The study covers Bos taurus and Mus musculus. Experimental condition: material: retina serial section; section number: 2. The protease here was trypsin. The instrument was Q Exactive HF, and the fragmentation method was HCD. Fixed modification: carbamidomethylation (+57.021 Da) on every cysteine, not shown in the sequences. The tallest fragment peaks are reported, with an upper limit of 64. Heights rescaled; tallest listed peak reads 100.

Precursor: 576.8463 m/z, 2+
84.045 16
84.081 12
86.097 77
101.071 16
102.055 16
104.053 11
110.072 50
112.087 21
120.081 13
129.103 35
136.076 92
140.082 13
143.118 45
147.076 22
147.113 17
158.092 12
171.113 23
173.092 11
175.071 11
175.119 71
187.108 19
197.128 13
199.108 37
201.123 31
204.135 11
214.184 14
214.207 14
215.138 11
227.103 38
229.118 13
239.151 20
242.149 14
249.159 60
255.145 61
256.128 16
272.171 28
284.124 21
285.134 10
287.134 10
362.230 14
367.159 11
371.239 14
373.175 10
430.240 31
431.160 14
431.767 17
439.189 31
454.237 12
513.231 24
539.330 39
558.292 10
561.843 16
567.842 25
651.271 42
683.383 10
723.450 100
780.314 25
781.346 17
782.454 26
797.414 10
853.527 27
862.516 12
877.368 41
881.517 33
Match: SSVRPGVVVPR (0.99)
Chemical formula: C50H89N17O14
Precursor mass error: +0.5 ppm
Explained intensity: 33%
Protein match: Ankyrin repeat domain-containing protein 33B (Ankrd33b, Q3U0L2)
Stretches of unproven order: V3-R4, P5-V7
Fragment annotation: [(175.119, "y1+ +R"), (272.171, "y2+ +P"), (371.239, "y3+ +V"), (723.450, "y7+"), (362.230, "y7++"), (175.071, "b2+ +SS"), (430.240, "b4+ +VR"), (683.383, "b7+ +PGV"), (782.454, "b8+ +V"), (881.517, "b9+ +V"), (158.092, "y1-NH3+"), (255.145, "y2-NH3+"), (431.767, "y8-NH3++"), (256.128, "b3-H2O+"), (147.076, "a2+"), (853.527, "a9+"), (567.842, "precursor-H2O++"), (112.087, "imm. R-NH3")]